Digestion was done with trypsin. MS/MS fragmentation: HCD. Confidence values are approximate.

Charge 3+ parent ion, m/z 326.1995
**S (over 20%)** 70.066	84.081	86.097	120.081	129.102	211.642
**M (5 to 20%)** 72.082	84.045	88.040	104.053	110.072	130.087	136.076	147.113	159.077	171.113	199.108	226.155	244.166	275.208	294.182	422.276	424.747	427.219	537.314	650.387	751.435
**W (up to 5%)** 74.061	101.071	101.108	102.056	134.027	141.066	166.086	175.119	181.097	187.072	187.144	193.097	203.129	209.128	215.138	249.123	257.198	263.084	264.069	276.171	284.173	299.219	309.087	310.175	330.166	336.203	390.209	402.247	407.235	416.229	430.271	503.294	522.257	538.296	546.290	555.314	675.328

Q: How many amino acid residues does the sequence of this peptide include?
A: 8 residues.

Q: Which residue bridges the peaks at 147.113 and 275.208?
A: The residue mass of lysine (K) is 128.095, which matches the gap of 128.095.

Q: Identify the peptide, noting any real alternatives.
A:
#1 KPTLDFKK - 0.99

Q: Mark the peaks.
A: 147.113 (y1), 74.061 (y1++), 275.208 (y2), 422.276 (y3), 211.642 (y3++), 650.387 (y5), 751.435 (y6), 424.747 (y7++), 226.155 (b2), 555.314 (b5), 129.102 (y1-H2O), 130.087 (y1-NH3), 257.198 (y2-H2O), 203.129 (y3-NH3++), 209.128 (b2-NH3), 310.175 (b3-NH3), 101.108 (a1), 171.113 (internal PT-CO), 181.097 (internal PT-H2O), 187.144 (internal TL-CO), 199.108 (internal PT), 215.138 (internal TL), 276.171 (internal FK), 330.166 (internal TLD), 427.219 (internal PTLD), 70.066 (imm(P)), 84.081 (imm(K-NH3)), 86.097 (imm(L/I)), 88.040 (imm(D)), 120.081 (imm(F))